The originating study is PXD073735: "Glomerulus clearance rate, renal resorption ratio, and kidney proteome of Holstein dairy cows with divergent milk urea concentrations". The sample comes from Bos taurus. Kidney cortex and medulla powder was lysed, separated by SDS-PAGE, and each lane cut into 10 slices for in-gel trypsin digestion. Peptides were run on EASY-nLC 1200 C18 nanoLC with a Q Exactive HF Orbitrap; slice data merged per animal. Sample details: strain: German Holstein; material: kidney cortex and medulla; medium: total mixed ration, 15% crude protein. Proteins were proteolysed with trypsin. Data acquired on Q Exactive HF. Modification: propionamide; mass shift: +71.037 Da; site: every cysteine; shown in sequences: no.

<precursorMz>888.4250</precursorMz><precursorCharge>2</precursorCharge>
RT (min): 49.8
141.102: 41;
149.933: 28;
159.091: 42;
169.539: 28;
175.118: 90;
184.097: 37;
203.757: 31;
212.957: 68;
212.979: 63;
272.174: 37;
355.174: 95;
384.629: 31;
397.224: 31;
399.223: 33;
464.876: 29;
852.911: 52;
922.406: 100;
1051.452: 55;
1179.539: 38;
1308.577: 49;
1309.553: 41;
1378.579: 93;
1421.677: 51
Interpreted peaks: 175.118 -> y1, 922.406 -> y7, 1051.452 -> y8, 1179.539 -> y9, 1308.577 -> y10, 1421.677 -> y11, 852.911 -> y13^2+, 355.174 -> b3, 141.102 -> a2, 397.224 -> int(PWI), 159.091 -> imm W
Suggested sequence: APWIEKEGPEYWDR
ID confidence: near certain, 99%
PTMs: none | Chemical formula: C83H114N20O24 | Share of listed intensity explained: 55% | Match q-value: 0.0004 | Residues the ladder does not order: P2-W3, G8-D13